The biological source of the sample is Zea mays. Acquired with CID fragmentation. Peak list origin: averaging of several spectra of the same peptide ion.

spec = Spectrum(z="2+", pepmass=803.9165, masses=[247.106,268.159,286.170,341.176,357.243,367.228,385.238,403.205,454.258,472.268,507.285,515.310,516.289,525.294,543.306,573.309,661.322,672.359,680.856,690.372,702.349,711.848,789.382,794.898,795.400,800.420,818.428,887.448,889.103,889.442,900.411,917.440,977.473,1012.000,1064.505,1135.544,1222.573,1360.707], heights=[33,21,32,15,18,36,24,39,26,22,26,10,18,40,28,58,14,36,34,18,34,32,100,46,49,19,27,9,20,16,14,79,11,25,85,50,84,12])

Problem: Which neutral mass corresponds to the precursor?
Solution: It comes to 1605.818 Da, via (m/z − 1.00728) × 2.

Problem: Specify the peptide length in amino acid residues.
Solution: 15 residues.

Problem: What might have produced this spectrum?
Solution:
1. IATVSAFQSEGLRPM, secure, 99%

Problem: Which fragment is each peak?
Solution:
247.106 y2
268.159 b3-H2O
286.170 b3
357.243 a4
367.228 b4-H2O
385.238 b4
403.205 y3
454.258 b5-H2O
472.268 b5
515.310 a6
516.289 y4
525.294 b6-H2O
543.306 b6
573.309 y5
661.322 y12^2
672.359 b7-H2O
680.856 b13^2
690.372 b7
702.349 y6
711.848 y13^2
789.382 y7
794.898 p-H2O^2
795.400 p-NH3^2
800.420 b8-H2O
818.428 b8
887.448 b9-H2O
900.411 y8-NH3
917.440 y8
1064.505 y9
1135.544 y10
1222.573 y11
1360.707 b13

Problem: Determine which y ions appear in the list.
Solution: y2, y3, y4, y5, y6, y7, y8, y9, y10, y11, y12 and y13.

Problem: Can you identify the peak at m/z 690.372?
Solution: The ion b7 accounts for m/z 690.372: the first 7 residues (IATVSAF), charge 1+.

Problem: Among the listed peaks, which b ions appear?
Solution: b3, b4, b5, b6, b7, b8 and b13.

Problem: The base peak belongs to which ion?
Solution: m/z: 789.382 | Ion: y7 | Description: the last 7 residues (SEGLRPM), charge 1+